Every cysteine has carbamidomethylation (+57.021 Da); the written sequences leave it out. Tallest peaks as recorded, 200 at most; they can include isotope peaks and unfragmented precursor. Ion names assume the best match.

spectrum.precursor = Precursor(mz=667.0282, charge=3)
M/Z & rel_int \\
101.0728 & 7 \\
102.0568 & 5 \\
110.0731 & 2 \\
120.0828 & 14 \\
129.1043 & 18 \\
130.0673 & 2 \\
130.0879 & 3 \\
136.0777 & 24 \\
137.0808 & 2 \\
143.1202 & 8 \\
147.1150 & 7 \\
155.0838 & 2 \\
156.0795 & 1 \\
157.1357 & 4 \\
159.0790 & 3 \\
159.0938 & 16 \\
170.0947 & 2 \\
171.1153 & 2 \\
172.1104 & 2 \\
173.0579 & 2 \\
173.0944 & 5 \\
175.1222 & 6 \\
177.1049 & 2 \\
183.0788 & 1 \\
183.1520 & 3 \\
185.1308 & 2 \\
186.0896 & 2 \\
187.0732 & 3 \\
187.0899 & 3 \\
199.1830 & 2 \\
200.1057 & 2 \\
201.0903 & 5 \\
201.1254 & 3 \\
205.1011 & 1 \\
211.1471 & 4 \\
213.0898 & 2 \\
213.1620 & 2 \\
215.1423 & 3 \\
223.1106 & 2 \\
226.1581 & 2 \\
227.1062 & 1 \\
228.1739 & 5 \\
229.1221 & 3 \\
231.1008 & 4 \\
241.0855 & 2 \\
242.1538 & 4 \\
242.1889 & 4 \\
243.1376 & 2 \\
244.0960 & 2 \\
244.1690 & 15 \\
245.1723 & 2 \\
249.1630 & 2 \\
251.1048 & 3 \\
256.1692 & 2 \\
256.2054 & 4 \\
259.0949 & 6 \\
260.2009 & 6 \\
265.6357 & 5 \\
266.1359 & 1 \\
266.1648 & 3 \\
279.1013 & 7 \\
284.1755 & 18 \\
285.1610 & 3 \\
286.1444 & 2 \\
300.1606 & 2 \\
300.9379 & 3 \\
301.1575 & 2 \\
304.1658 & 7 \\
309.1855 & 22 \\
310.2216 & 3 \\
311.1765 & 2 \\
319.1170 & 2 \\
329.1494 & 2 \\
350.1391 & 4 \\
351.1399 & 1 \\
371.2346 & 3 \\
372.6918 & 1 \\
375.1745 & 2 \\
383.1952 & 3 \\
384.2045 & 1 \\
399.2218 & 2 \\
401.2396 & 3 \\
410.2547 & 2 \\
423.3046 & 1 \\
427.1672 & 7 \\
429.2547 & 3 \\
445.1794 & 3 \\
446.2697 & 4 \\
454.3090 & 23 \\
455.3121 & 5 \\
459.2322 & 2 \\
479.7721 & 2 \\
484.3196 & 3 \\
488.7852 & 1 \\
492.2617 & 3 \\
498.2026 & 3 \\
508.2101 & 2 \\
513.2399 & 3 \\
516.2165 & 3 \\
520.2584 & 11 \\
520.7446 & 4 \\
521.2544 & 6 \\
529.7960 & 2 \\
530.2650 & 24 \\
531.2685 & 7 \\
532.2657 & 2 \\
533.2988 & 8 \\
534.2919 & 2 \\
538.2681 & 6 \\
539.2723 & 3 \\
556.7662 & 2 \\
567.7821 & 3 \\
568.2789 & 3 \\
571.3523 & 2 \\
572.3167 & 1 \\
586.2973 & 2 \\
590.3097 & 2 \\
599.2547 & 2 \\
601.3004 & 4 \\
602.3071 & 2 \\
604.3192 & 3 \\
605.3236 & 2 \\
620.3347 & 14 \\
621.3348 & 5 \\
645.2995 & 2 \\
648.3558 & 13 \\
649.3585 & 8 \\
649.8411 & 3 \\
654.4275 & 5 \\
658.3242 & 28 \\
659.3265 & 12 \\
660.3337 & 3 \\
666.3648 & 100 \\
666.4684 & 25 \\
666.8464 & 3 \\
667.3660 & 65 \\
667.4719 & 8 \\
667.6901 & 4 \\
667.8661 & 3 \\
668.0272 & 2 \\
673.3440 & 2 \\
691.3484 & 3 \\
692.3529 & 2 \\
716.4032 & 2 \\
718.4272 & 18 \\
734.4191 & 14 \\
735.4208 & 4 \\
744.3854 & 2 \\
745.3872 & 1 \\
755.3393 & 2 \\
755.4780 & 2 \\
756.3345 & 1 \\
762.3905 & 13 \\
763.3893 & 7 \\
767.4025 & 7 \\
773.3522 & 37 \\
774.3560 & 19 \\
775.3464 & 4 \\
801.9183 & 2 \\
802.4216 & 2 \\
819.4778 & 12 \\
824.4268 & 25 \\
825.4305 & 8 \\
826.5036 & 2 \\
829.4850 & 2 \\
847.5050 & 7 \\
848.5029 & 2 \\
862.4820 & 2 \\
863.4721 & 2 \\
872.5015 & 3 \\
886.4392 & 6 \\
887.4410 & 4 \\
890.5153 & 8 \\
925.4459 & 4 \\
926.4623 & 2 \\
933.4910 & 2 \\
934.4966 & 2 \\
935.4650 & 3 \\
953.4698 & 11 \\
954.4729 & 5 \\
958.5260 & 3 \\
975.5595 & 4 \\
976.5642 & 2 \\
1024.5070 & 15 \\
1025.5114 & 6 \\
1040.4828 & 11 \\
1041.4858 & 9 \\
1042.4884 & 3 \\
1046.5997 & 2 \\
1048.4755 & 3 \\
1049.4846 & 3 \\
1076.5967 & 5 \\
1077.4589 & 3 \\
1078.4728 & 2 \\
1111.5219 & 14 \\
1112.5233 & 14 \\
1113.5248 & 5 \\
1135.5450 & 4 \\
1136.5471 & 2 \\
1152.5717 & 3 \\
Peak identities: 101.0728 (Q immonium) | 102.0568 (E immonium) | 120.0828 (F immonium) | 129.1043 (y1-18) | 130.0879 (y1-17) | 136.0777 (Y immonium) | 137.0808 (Y immonium iso1) | 147.1150 (y1) | 242.1889 (b2) | 260.2009 (y2) | 300.1606 (internal GEL) | 329.1494 (internal QAE) | 371.2346 (b3) | 384.2045 (y7^2) | 446.2697 (y4) | 479.7721 (b8-17^2) | 484.3196 (b4) | 533.2988 (y5) | 567.7821 (y11-18^2) | 568.2789 (y11-18^2 iso1) | 571.3523 (b5) | 620.3347 (y6) | 621.3348 (y6 iso1) | 716.4032 (b6-18) | 734.4191 (b6) | 735.4208 (b6 iso1) | 767.4025 (y7) | 824.4268 (y8) | 825.4305 (y8 iso1) | 847.5050 (b7) | 848.5029 (b7 iso1) | 935.4650 (y9-18) | 953.4698 (y9) | 954.4729 (y9 iso1) | 975.5595 (b8) | 976.5642 (b8 iso1) | 1024.5070 (y10) | 1025.5114 (y10 iso1) | 1046.5997 (b9) | 1135.5450 (y11-17) | 1136.5471 (y11-17 iso1) | 1152.5717 (y11)
Candidate: LKEISYIQAEGFSSGELK
P(correct): 99%
Runners-up: none in contention
Mods: none | Molecular formula: C90H143N21O30 | Precursor mass error: +15.9 ppm | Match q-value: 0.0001 | Protein: Glutamine--fructose-6-phosphate aminotransferase [isomerizing] (glmS, A0A2X0QFP9) | Protein's organism: Brochothrix thermosphacta | Precursor neutral mass: 1998.063 Da | Order taken from the database: L1-K2, G15-E16
Probably mixed in: KGFAEASAYDAIDGAPEER, 3+, precursor 666.32. Ions: 175.1222 (y1) | 304.1658 (y2) | 530.2650 (y4) | 601.3004 (y5) | 604.3192 (b6) | 658.3242 (y6) | 691.3484 (b7) | 762.3905 (b8) | 773.3522 (y7) | 886.4392 (y8) | 1040.4828 (b10) | 1111.5219 (b11)

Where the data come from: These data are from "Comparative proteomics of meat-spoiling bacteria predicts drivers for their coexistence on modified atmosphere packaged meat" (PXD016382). Recorded for this sample: material: bacterial cells; medium: meat simulation medium; time: exponential growth phase. Digestion was done with trypsin. Instrument used: Q Exactive HF-X. Fragmentation used: HCD.